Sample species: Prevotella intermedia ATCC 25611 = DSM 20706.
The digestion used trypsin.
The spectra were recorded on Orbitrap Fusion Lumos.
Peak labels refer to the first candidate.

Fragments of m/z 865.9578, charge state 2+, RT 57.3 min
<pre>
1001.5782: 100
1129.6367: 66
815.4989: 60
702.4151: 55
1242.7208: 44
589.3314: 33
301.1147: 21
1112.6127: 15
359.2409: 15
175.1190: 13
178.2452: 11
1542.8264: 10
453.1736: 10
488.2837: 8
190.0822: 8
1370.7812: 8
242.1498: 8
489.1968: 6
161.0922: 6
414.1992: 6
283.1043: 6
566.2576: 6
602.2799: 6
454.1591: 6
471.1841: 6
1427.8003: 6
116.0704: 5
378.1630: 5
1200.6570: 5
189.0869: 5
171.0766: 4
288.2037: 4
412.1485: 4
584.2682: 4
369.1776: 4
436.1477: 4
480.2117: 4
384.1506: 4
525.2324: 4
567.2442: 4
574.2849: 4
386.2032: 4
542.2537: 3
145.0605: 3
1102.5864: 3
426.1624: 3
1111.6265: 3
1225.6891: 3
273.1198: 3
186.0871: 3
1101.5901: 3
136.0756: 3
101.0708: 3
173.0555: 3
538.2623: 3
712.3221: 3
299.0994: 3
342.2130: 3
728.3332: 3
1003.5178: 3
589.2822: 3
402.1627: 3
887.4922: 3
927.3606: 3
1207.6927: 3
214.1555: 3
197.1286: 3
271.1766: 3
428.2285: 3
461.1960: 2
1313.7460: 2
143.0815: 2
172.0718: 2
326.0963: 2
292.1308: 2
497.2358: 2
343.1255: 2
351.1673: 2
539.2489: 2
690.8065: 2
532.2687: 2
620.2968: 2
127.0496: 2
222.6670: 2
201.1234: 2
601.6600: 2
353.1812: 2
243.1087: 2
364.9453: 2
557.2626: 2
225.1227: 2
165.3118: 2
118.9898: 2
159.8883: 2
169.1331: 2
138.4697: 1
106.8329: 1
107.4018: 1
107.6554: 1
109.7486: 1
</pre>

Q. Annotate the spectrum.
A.
175.1190 → y1
288.2037 → y2
359.2409 → y3
488.2837 → y4
589.3314 → y5
702.4151 → y6
815.4989 → y7
1001.5782 → y8
1129.6367 → y9
1242.7208 → y10
1370.7812 → y11
1427.8003 → y12
1542.8264 → y13
189.0869 → b2
489.1968 → b5
602.2799 → b6
271.1766 → y2-NH3
342.2130 → y3-NH3
1111.6265 → y9-H2O
1112.6127 → y9-NH3
1225.6891 → y10-NH3
171.0766 → b2-H2O
343.1255 → b4-H2O
471.1841 → b5-H2O
584.2682 → b6-H2O
712.3221 → b7-H2O
161.0922 → a2
461.1960 → a5
574.2849 → a6
145.0605 → N[+0.9840]G-CO internal
173.0555 → N[+0.9840]G internal
186.0871 → GQ internal
214.1555 → QL-CO internal
242.1498 → QL internal
301.1147 → N[+0.9840]GQ internal
402.1627 → TN[+0.9840]GQ internal
414.1992 → N[+0.9840]GQL internal
428.2285 → LQW internal
101.0708 → imm(Q)

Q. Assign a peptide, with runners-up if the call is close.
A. STN[+0.9840]GQLQWIITEALR [99%]

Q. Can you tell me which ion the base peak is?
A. m/z 1001.5782 represents y8, namely the last 8 residues (WIITEALR), charge 1+.

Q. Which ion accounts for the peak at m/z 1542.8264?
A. The peak at m/z 1542.8264 belongs to y13, i.e. the last 13 residues (NGQLQWIITEALR), charge 1+.